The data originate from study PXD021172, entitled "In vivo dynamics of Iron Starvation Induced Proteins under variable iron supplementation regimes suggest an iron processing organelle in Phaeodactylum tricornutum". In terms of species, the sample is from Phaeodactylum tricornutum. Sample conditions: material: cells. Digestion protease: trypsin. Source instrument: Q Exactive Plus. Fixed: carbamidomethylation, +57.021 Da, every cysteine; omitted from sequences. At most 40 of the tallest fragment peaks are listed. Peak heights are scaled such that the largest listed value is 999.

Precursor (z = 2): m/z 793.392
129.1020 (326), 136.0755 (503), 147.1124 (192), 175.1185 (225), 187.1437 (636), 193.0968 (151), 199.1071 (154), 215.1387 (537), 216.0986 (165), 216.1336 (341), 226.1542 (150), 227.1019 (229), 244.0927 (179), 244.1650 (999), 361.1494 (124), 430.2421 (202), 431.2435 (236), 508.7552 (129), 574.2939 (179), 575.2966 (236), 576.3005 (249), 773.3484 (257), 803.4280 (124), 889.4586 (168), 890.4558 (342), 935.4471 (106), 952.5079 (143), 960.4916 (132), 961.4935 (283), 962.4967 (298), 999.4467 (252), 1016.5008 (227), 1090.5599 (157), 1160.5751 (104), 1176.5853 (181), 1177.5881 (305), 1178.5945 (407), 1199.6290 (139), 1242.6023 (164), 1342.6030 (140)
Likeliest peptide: TLEPEPGDM[Oxidation]LKDPK, 0.90
Calculated mass: 1584.7705 Da | Intensity explained: 40% | Cleavages seen: 5 of 13 | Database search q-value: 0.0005 | Organism: Phaeodactylum tricornutum | Observed mass: 1584.769 Da | Residues the ladder does not order: T1-L2, P4-E5, P6-D12
Labelled peaks:
129.1020 326 y1-H2O
136.0755 503 unassigned
147.1124 192 y1
175.1185 225 unassigned
187.1437 636 a2
193.0968 151 unassigned
199.1071 154 unassigned
215.1387 537 b2
216.0986 165 unassigned
216.1336 341 unassigned
226.1542 150 y2-H2O
227.1019 229 unassigned
244.0927 179 unassigned
244.1650 999 y2
361.1494 124 unassigned
430.2421 202 unassigned
431.2435 236 unassigned
508.7552 129 y9^2
574.2939 179 unassigned
575.2966 236 unassigned
576.3005 249 unassigned
773.3484 257 unassigned
803.4280 124 unassigned
889.4586 168 unassigned
890.4558 342 unassigned
935.4471 106 unassigned
952.5079 143 y9-CH4SO
960.4916 132 unassigned
961.4935 283 unassigned
962.4967 298 unassigned
999.4467 252 unassigned
1016.5008 227 y9
1090.5599 157 unassigned
1160.5751 104 unassigned
1176.5853 181 unassigned
1177.5881 305 unassigned
1178.5945 407 y11-CH4SO
1199.6290 139 unassigned
1242.6023 164 y11
1342.6030 140 b12